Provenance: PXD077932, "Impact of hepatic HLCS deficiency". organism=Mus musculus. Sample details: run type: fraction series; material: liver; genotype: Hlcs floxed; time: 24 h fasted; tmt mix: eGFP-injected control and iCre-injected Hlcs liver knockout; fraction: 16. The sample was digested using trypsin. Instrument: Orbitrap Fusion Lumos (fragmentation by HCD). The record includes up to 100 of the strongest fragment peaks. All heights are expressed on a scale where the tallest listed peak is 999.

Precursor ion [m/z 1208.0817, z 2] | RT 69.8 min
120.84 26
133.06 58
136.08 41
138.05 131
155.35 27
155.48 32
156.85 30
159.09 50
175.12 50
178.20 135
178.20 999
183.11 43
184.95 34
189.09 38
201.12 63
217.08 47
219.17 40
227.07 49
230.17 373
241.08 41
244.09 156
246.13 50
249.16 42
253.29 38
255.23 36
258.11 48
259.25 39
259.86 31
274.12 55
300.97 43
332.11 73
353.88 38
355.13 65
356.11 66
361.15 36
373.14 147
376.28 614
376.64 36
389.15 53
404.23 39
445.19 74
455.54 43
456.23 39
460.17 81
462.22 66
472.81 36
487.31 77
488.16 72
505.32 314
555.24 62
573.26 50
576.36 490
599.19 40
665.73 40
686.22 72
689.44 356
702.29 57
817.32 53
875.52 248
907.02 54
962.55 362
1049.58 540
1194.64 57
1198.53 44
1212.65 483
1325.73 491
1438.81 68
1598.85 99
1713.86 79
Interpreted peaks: 376.28 -> y1 +K(tmt), 505.32 -> y2 +E, 576.36 -> y3 +A, 689.44 -> y4 +L, 875.52 -> y5 +W, 962.55 -> y6 +S, 1049.58 -> y7 +S, 1212.65 -> y8 +Y, 1325.73 -> y9 +L, 1438.81 -> y10 +I, 1598.85 -> y11 +C(cam), 1713.86 -> y12 +D, 201.12 -> b2 +LS, 445.19 -> b4 +ED, 573.26 -> b5 +Q, 702.29 -> b6 +E, 817.32 -> b7 +D, 487.31 -> y2-H2O, 1194.64 -> y8-H2O, 183.11 -> b2-H2O, 555.24 -> b5-H2O, 189.09 -> internal SE-CO, 217.08 -> internal SE, 244.09 -> internal DQ, 246.13 -> internal C(cam)I-CO, 258.11 -> internal QE, 274.12 -> internal C(cam)I, 332.11 -> internal SED, 355.13 -> internal EDQ-H2O, 361.15 -> internal SSW, 373.14 -> internal EDQ, 389.15 -> internal DC(cam)I, 460.17 -> internal SEDQ, 488.16 -> internal DQED, 136.08 -> imm Y, 159.09 -> imm W, 230.17 -> intact tag
Top hit: LSEDQEDC(cam)ILYSSWLAEK(tmt)
Confidence: 0.99
Competing matches: none
PTMs: carbamidomethylation on C8 and a TMT 6/10/11-plex tag on K18
Calculated mass: 2414.1514 Da
Precursor error: -1.1 ppm
Protein match: Murinoglobulin-1 (Mug1, P28665)
Protein positions: 627-644
Protein's organism: Mus musculus